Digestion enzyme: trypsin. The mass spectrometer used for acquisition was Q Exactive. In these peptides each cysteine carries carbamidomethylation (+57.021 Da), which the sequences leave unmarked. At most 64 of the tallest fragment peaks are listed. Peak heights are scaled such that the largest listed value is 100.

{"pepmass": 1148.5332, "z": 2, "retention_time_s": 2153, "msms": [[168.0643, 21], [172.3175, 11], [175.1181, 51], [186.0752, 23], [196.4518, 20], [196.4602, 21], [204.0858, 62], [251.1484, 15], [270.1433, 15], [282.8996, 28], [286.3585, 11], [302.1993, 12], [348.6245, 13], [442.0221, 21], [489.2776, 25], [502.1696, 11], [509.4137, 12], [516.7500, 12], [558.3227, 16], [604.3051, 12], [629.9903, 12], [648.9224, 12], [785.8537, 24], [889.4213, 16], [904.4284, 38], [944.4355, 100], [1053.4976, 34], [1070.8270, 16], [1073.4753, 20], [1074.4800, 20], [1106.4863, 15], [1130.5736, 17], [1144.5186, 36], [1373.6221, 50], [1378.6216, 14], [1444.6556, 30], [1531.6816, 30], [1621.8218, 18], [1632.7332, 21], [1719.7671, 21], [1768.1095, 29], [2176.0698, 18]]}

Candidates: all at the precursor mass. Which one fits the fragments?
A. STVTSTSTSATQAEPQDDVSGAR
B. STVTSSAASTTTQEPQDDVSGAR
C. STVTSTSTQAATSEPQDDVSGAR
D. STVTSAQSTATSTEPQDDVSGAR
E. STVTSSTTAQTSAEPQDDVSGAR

A: STVTSTSTSATQAEPQDDVSGAR.

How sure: very strong
Ions assigned:
- 175.1181: y1
- 270.1433: b3-H2O
- 489.2776: y5
- 604.3051: y6
- 944.4355: y9
- 1073.4753: y10
- 1074.4800: y10 M+1
- 1144.5186: y11
- 1373.6221: y13
- 1444.6556: y14
- 1531.6816: y15
- 1632.7332: y16
- 1719.7671: y17